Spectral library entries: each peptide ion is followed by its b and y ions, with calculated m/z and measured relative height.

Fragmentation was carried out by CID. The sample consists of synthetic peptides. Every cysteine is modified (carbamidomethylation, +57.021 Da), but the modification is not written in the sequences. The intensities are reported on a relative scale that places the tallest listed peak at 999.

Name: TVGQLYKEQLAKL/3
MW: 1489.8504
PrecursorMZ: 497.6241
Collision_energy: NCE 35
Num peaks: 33
166.121 1 y3(2+)
201.123 42 b2
222.663 1 y4(2+)
258.145 3 b3
260.197 6 y2
286.692 1 y5(2+)
331.234 9 y3
351.213 2 y6(2+)
386.203 6 b4
415.261 12 y7(2+)
444.318 10 y4
460.248 6 b8(2+)
499.287 1 b5
524.277 7 b9(2+)
553.334 29 y9(2+)
572.377 6 y5
580.819 11 b10(2+)
616.338 6 b11(2+)
617.364 27 y10(2+)
645.874 999 y11(2+)
662.351 5 b6
680.385 28 b12(2+)
695.409 21 y12(2+)
701.419 8 y6
790.446 1 b7
829.514 1 y7
919.488 1 b8
992.578 1 y8
1047.547 1 b9
1105.662 1 y9
1160.631 1 b10
1231.668 3 b11
1233.720 1 y10

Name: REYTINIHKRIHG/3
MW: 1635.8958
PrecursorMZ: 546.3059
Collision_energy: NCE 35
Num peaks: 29
213.098 24 y2
225.111 4 b3(2+)
286.151 10 b2
326.182 13 y3
332.177 19 b5(2+)
374.222 109 y6(2+)
389.198 30 b6(2+)
430.764 58 y7(2+)
445.740 101 b7(2+)
449.214 42 b3
482.283 104 y4
487.786 56 y8(2+)
514.270 999 b8(2+)
550.262 25 b4
578.317 18 b9(2+)
610.378 195 y5
656.368 77 b10(2+)
663.346 51 b5
676.383 92 y11(2+)
712.910 50 b11(2+)
740.905 47 y12(2+)
747.437 123 y6
777.389 233 b6
781.439 8 b12(2+)
860.521 17 y7
890.473 326 b7
974.564 10 y8
1027.532 4 b8
1155.627 1 b9

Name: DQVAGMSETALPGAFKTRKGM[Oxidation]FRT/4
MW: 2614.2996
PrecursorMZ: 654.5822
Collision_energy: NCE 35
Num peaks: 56
212.121 1 y3(2+)
244.093 122 b2
276.167 2 y2
314.150 1 y5(2+)
338.183 1 y8(3+)
343.161 86 b3
378.197 2 y6(2+)
380.882 4 y9(3+)
414.198 47 b4
423.235 2 y3
456.248 9 y7(2+)
471.220 11 b5
472.591 4 y12(3+)
504.942 39 y13(3+)
542.636 19 y14(3+)
566.315 28 y15(3+)
570.270 9 y4
570.819 7 y9(2+)
599.998 50 y16(3+)
602.260 24 b6
620.981 12 b18(3+)
627.292 35 y5
644.353 20 y10(2+)
663.679 3 b19(3+)
672.023 200 y18(3+)
689.292 9 b7
708.382 9 y12(2+)
715.703 38 y19(3+)
731.698 16 b21(3+)
734.710 602 y20(3+)
755.387 6 y6
756.909 103 y13(2+)
758.389 999 y21(3+)
780.721 9 b22(3+)
791.412 878 y22(3+)
802.393 10 b16(2+)
813.451 26 y14(2+)
818.335 13 b8
832.754 26 b23(3+)
848.969 27 y15(2+)
852.917 5 b17(2+)
899.493 30 y16(2+)
911.488 3 y7
919.383 7 b9
964.015 12 y17(2+)
990.420 8 b10
1007.531 18 y18(2+)
1012.536 2 y8
1023.525 1 b20(2+)
1073.051 3 y19(2+)
1101.562 4 y20(2+)
1103.504 4 b11
1140.631 1 y9
1170.577 1 b22(2+)
1186.614 1 y22(2+)
1328.615 1 b14

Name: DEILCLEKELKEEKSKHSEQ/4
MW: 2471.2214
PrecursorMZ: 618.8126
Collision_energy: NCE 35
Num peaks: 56
210.106 1 y5(3+)
239.117 1 y6(3+)
245.077 999 b2
276.119 25 y2
281.815 4 y7(3+)
358.161 403 b3
358.172 403 y6(2+)
363.151 41 y3
410.542 6 y10(3+)
422.220 173 y7(2+)
448.237 260 y11(3+)
457.911 19 b11(3+)
471.245 87 b4
486.741 341 y8(2+)
491.251 96 y12(3+)
500.210 266 y4
500.925 96 b12(3+)
501.252 96 b8(2+)
533.949 380 y13(3+)
551.262 237 y9(2+)
576.964 196 y14(3+)
586.638 602 b14(3+)
628.305 104 y5
631.276 77 b5
658.347 286 b16(3+)
671.852 245 y11(2+)
686.363 79 b11(2+)
704.033 176 b17(3+)
715.337 425 y6
733.044 272 b18(3+)
736.373 253 y12(2+)
750.884 296 b12(2+)
786.405 136 y19(3+)
800.420 141 y13(2+)
815.406 166 b13(2+)
843.432 51 y7
864.942 333 y14(2+)
873.402 70 b7
879.453 225 b14(2+)
921.484 287 y15(2+)
922.969 59 b15(2+)
972.474 44 y8
987.017 56 b16(2+)
1001.497 300 b8
1001.499 300 y16(2+)
1055.546 6 b17(2+)
1058.041 7 y17(2+)
1099.062 14 b18(2+)
1101.517 23 y9
1130.540 86 b9
1229.612 1 y10
1243.624 45 b10
1342.696 9 y11
1371.719 9 b11
1471.739 1 y12
1728.876 2 y14

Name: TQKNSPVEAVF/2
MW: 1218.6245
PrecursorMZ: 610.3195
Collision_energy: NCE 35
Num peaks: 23
230.114 39 b2
265.155 77 y2
280.145 1 b5(2+)
336.192 31 y3
358.208 23 b3
378.206 10 b7(2+)
442.727 19 b8(2+)
465.234 32 y4
472.251 27 b4
478.246 504 b9(2+)
527.780 999 b10(2+)
559.283 92 b5
564.303 14 y5
656.336 11 b6
661.356 68 y6
748.388 12 y7
755.405 69 b7
862.430 9 y8
884.447 67 b8
955.484 146 b9
990.525 69 y9
1054.553 27 b10
1118.584 2 y10

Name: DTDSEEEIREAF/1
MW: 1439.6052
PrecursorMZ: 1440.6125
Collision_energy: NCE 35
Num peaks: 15
522.267 14 y4
548.183 2 b5
635.351 157 y5
677.226 6 b6
764.394 76 y6
806.269 8 b7
893.436 106 y7
919.353 14 b8
1022.479 21 y8
1075.454 51 b9
1109.511 999 y9
1204.496 65 b10
1224.538 53 y10
1275.534 71 b11
1325.586 696 y11

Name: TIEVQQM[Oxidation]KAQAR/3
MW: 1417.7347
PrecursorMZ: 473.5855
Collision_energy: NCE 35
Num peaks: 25
175.119 1 y1
215.139 62 b2
246.156 1 y2
287.177 2 y5(2+)
344.182 12 b3
360.695 3 y6(2+)
374.215 2 y3
424.724 10 y7(2+)
443.250 6 b4
445.252 3 y4
487.752 1 b8(2+)
488.753 23 y8(2+)
523.271 1 b9(2+)
538.287 55 y9(2+)
571.309 12 b5
573.347 1 y5
587.300 1 b10(2+)
602.809 999 y10(2+)
622.819 1 b11(2+)
659.351 9 y11(2+)
699.367 1 b6
720.382 1 y6
846.403 1 b7
848.441 1 y7
976.499 1 y8

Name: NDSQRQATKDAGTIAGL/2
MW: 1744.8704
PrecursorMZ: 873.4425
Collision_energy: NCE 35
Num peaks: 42
260.160 18 y3
317.109 10 b3
373.245 46 y4
423.240 11 y9(2+)
445.168 21 b4
451.210 9 b8(2+)
474.292 27 y5
509.282 33 y11(2+)
515.257 19 b9(2+)
531.314 33 y6
572.771 87 b10(2+)
573.312 31 y12(2+)
601.269 173 b5
602.351 187 y7
608.289 99 b11(2+)
636.800 58 b12(2+)
651.362 38 y13(2+)
687.324 175 b13(2+)
715.392 61 y14(2+)
717.378 142 y8
729.327 382 b6
743.866 343 b14(2+)
758.908 999 y15(2+)
779.384 344 b15(2+)
800.365 602 b7
807.895 261 b16(2+)
816.421 428 y16(2+)
845.473 173 y9
901.412 492 b8
946.520 157 y10
1017.557 61 y11
1029.507 491 b9
1144.534 664 b10
1145.616 246 y12
1215.571 269 b11
1272.593 131 b12
1301.717 40 y13
1373.640 25 b13
1429.776 5 y14
1486.724 11 b14
1516.808 8 y15
1557.762 2 b15

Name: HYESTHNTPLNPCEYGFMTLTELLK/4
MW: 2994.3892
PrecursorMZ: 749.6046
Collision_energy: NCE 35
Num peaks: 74
215.590 3 b3(2+)
252.442 1 b6(3+)
259.106 1 b4(2+)
260.197 18 y2
290.456 3 b7(3+)
301.130 6 b2
302.189 1 y5(2+)
324.139 1 b8(3+)
356.490 4 b9(3+)
373.281 30 y3
378.159 5 b6(2+)
394.184 3 b10(3+)
409.255 6 y7(2+)
430.172 4 b3
432.199 3 b11(3+)
435.180 14 b7(2+)
464.549 9 b12(3+)
474.775 38 y8(2+)
485.704 47 b8(2+)
502.324 167 y4
517.204 2 b4
517.893 7 b13(3+)
534.231 3 b9(2+)
548.310 31 y9(2+)
560.907 36 b14(3+)
576.820 17 y10(2+)
603.371 220 y5
615.262 44 b15(3+)
618.252 18 b5
634.269 209 b16(3+)
647.794 355 b11(2+)
658.352 62 y11(2+)
683.292 236 b17(3+)
696.321 62 b12(2+)
716.455 155 y6
755.311 79 b6
760.654 55 b19(3+)
776.336 53 b13(2+)
793.389 138 y20(3+)
817.503 306 y7
827.071 25 y21(3+)
832.032 238 b21(3+)
840.857 296 b14(2+)
851.415 41 y14(2+)
869.354 162 b7
875.046 21 b22(3+)
908.436 7 y15(2+)
922.389 117 b15(2+)
948.543 194 y8
950.435 3 b24(3+)
950.900 999 b16(2+)
953.451 23 y24(3+)
964.978 7 y16(2+)
970.401 37 b8
1013.505 14 y17(2+)
1024.434 382 b17(2+)
1064.029 13 y18(2+)
1089.954 92 b18(2+)
1095.612 48 y9
1121.050 4 y19(2+)
1140.478 40 b19(2+)
1152.633 69 y10
1180.538 3 b10
1189.580 3 y20(2+)
1197.020 18 b20(2+)
1240.103 3 y21(2+)
1247.544 1 b21(2+)
1283.620 1 y22(2+)
1294.581 13 b11
1312.065 47 b22(2+)
1315.697 23 y11
1368.607 43 b23(2+)
1429.672 1 y24(2+)
1444.739 3 y12

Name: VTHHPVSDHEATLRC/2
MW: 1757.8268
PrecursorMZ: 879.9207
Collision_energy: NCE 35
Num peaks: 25
335.150 20 y2
338.182 115 b3
448.234 73 y3
475.241 256 b4
549.281 27 y4
572.294 6 b5
620.318 85 y5
642.804 78 y11(2+)
671.362 38 b6
711.333 303 y12(2+)
712.849 7 b13(2+)
749.361 49 y6
758.394 5 b7
779.863 354 y13(2+)
790.900 182 b14(2+)
873.421 53 b8
886.420 216 y7
1001.447 36 y8
1010.480 13 b9
1088.479 116 y9
1139.523 41 b10
1187.547 61 y10
1210.560 45 b11
1284.600 999 y11
1421.659 96 y12

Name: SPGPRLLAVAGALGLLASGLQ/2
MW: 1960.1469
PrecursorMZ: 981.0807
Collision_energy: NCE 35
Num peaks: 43
317.182 12 y3
339.166 23 b4
404.214 83 y4
475.251 120 y5
495.267 23 b5
510.303 27 b11(2+)
588.335 232 y6
602.364 42 b13(2+)
608.352 76 b6
630.875 74 b14(2+)
687.417 249 b15(2+)
701.419 62 y7
721.436 242 b7
743.959 149 b16(2+)
758.441 205 y8
779.477 155 b17(2+)
792.473 221 b8
822.993 184 b18(2+)
851.504 425 b19(2+)
860.528 167 y18(2+)
871.525 215 y9
889.038 130 y19(2+)
891.541 405 b9
908.046 999 b20(2+)
937.565 173 y20(2+)
942.562 84 y10
962.578 894 b10
999.583 45 y11
1019.600 70 b11
1070.620 193 y12
1090.637 225 b12
1169.689 42 y13
1203.721 394 b13
1240.726 78 y14
1260.742 79 b14
1353.810 13 y15
1373.826 238 b15
1486.910 344 b16
1557.948 186 b17
1644.979 56 b18
1702.001 33 b19
1720.048 40 y18
1815.085 35 b20

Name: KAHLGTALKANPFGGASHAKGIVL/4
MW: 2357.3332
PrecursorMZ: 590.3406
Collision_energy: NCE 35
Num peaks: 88
169.103 3 b3(2+)
169.773 1 b5(3+)
200.139 19 b2
203.455 12 b6(3+)
227.134 8 b7(3+)
231.170 41 y2
246.494 2 y7(3+)
254.156 5 b5(2+)
265.189 16 y5(2+)
299.184 9 y9(3+)
307.527 4 b9(3+)
318.191 2 y10(3+)
331.206 11 b10(3+)
337.198 19 y11(3+)
337.198 19 b3
340.198 23 b7(2+)
344.254 10 y3
369.221 42 b11(3+)
369.237 42 y7(2+)
386.221 10 y12(3+)
396.740 38 b8(2+)
401.276 42 y4
401.572 42 b12(3+)
412.753 36 y8(2+)
418.572 39 y13(3+)
448.272 9 y9(2+)
450.282 52 b4
450.594 52 b13(3+)
460.787 65 b9(2+)
469.602 52 b14(3+)
476.782 39 y10(2+)
480.265 27 y15(3+)
488.609 39 b15(3+)
496.306 86 b10(2+)
505.293 49 y11(2+)
507.304 61 b5
512.288 28 b16(3+)
522.963 110 y16(3+)
529.371 105 y5
553.327 297 b11(2+)
578.827 293 y12(2+)
584.337 33 y18(3+)
586.985 1 b18(3+)
600.408 67 y6
601.854 41 b12(2+)
608.352 26 b6
610.664 52 b19(3+)
627.354 138 y13(2+)
637.027 155 y20(3+)
653.362 104 b20(3+)
672.369 124 b21(3+)
674.721 120 y21(3+)
675.388 116 b13(2+)
679.389 93 b7
684.375 66 y14(2+)
710.064 216 b22(3+)
719.894 96 y15(2+)
720.408 261 y22(3+)
732.410 84 b15(2+)
737.467 176 y7
743.087 999 b23(3+)
767.928 60 b16(2+)
783.941 139 y16(2+)
792.473 217 b8
811.444 126 b17(2+)
824.499 33 y8
840.483 47 y17(2+)
876.002 13 y18(2+)
895.536 9 y9
915.492 20 b19(2+)
920.568 20 b9
926.526 8 y19(2+)
952.557 13 y10
955.036 15 y20(2+)
979.540 10 b20(2+)
991.605 9 b10
1008.050 3 b21(2+)
1009.579 30 y11
1011.578 28 y21(2+)
1064.592 3 b22(2+)
1080.108 2 y22(2+)
1105.648 6 b11
1114.127 1 b23(2+)
1115.626 1 y23(2+)
1156.647 3 y12
1202.700 1 b12
1253.700 3 y13
1367.743 1 y14